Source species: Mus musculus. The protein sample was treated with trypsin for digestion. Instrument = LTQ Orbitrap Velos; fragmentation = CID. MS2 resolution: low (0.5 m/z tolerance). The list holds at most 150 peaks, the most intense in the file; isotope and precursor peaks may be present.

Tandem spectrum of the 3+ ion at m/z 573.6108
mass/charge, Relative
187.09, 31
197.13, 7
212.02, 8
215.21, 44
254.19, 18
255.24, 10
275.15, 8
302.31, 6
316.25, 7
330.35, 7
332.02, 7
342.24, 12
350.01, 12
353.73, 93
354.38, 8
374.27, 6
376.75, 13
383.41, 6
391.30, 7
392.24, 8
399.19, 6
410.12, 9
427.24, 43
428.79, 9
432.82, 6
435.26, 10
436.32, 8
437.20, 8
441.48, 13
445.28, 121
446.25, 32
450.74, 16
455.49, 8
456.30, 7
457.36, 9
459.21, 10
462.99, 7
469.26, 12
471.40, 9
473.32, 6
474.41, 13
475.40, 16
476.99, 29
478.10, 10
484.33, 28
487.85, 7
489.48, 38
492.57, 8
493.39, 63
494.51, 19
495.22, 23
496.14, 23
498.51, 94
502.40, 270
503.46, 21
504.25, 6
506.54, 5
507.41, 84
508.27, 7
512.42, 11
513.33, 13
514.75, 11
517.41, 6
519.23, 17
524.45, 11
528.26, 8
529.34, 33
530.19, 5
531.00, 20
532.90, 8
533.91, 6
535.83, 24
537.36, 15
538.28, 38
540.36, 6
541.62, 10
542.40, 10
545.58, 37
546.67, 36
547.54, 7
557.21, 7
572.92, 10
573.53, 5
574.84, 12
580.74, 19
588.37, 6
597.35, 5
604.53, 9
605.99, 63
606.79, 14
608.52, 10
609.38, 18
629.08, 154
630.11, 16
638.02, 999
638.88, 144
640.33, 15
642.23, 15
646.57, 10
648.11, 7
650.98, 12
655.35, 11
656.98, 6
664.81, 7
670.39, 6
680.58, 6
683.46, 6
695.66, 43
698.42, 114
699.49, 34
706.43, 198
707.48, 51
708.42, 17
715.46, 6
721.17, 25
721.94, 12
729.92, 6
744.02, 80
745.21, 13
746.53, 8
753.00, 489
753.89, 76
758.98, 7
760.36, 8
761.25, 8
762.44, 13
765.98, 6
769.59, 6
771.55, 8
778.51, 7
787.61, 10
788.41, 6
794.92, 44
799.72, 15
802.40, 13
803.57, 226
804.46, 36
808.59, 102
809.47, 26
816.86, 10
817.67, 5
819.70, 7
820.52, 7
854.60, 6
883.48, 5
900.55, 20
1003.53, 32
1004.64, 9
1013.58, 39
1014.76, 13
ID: LTDDPRW[+15.9949]LPAM[+15.9949]SER
ID confidence: medium, 65%
Other contenders: LTDDP[+15.9949]RWLPAM[+15.9949]SER (very low, 5%); other (very low, 30%)
Precursor neutral mass: 1717.811 Da
Ions assigned for the first candidate: y10++ 638.02; y12++ 753.00; y8-H2O++ or y12+++ 502.40; y13++ 803.57; y6 706.43; y10-H2O++ 629.08; b4 445.28; b6 698.42; b8-H2O++ 498.51; y6++ 353.73; b8++ 507.41; y12-H2O++ 744.02; y6 isotope 707.48; b2 215.21; b4-H2O 427.24; b8 1013.58; y4 538.28; y8-H2O 1003.53; b4 isotope 446.25; b7 900.55; b8 isotope 1014.76; y8-H2O isotope 1004.64